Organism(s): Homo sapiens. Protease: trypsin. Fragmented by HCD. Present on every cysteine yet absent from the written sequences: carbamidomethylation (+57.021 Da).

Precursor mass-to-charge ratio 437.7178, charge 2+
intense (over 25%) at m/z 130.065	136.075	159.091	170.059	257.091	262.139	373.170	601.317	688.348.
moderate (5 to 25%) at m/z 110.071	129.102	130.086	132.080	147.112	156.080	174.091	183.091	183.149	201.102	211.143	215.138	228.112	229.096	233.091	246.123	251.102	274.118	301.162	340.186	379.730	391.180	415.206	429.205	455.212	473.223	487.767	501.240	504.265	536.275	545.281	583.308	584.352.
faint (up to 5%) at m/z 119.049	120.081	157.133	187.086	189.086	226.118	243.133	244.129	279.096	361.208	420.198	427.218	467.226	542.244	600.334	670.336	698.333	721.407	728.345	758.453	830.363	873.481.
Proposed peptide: WSPLEN(+0.98)K 0.99
Formula: C40H59N9O13; Share of listed intensity explained: 54%; Backbone bonds with an ion: 6 of 6; Protein: Actin-related protein 2/3 complex subunit 1A (ARPC1A, Q92747); Protein positions: 104-110; Protein's organism: Homo sapiens; Order taken from the database: none
Ions assigned:
129.102 → y1-H2O
130.086 → y1-NH3
147.112 → y1
159.091 → imm W
183.149 → PL-CO internal
211.143 → PL internal
215.138 → LE-CO internal
243.133 → LE internal
244.129 → y2-H2O
246.123 → a2
262.139 → y2
274.118 → b2
301.162 → y5 2+
340.186 → PLE internal
373.170 → y3-H2O
391.180 → y3
427.218 → SPLE internal
429.205 → p-NH3 2+
455.212 → PLEN(+0.98) internal
504.265 → y4
583.308 → y5-H2O
601.317 → y5
670.336 → y6-H2O
688.348 → y6